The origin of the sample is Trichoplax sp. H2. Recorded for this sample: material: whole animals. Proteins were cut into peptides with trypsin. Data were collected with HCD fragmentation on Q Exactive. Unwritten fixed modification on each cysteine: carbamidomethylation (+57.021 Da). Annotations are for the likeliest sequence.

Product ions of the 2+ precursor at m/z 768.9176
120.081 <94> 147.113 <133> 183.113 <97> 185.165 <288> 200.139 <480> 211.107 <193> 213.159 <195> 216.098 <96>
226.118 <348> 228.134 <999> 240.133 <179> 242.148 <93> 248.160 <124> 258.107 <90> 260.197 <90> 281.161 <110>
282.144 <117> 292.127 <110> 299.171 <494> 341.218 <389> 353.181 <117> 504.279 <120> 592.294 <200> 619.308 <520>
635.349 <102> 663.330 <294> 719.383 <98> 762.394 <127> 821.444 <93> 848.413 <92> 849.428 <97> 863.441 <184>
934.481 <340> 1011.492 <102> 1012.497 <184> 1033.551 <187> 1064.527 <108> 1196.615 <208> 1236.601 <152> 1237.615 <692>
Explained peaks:
* 147.113 = y1 +K
* 248.160 = y2 +T
* 592.294 = y6
* 663.330 = y7 +A
* 762.394 = y8 +V
* 863.441 = y9 +T
* 934.481 = y10 +A
* 1033.551 = y11 +V
* 1196.615 = y12 +Y
* 719.383 = y14 2+ +IQ
* 213.159 = b2 +VI
* 341.218 = b3 +Q
* 504.279 = b4 +Y
* 185.165 = a2
* 216.098 = int(GTG)
* 228.134 = int(VAG)
Best candidate: VIQYVATVAGTGETK (almost certain)
Formula: C68H113N17O23 | Calculated mass: 1535.8195 Da | Matched intensity: 46% | Bond coverage: 11 of 14 | Protein: Myosin motor domain-containing protein (TRIADDRAFT_20764, B3RQ46) | Observed mass: 1535.821 Da